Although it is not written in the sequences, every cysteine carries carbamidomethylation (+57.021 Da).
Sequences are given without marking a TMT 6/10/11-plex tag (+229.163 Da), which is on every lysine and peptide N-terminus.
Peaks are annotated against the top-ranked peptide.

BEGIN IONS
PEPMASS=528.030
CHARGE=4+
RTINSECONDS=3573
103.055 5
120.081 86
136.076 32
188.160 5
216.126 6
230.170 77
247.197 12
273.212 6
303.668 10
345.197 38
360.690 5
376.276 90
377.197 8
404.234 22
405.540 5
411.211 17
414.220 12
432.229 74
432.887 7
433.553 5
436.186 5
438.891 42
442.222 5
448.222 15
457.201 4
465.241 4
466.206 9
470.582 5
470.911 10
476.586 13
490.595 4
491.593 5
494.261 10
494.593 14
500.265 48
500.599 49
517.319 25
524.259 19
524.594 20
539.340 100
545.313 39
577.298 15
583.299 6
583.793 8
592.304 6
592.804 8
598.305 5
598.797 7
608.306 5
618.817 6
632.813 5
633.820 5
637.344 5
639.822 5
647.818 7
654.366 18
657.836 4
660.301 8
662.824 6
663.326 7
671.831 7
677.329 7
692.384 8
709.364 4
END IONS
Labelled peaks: 120.081 imm(F), 136.076 imm(Y), 230.170 cleaved tag, 345.197 b1, 376.276 y1, 404.234 a2, 414.220 b2-H2O, 432.229 b2, 517.319 a3, 539.340 y2, 545.313 b3, 692.384 b4, 709.364 y10++
Peptide: DSIFSNLIGQLDYK with a calcium ion in place of two protons (+37.947 Da) (unlocalised) (40%)
Neutral mass: 2108.091 Da

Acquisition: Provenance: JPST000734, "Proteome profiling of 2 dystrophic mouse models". Species sampled: Mus musculus. Sample details: strain: C57BL/6 background; material: tibialis anterior muscle; health: mixed: healthy and Duchenne muscular dystrophy models; multiplexed genotypes: wild type, mdx, mdx52 (3 mice each); fraction: IEF fraction 25. Protein digestion was performed with trypsin. The fragmentation method was HCD, and the measurements were made on Q Exactive.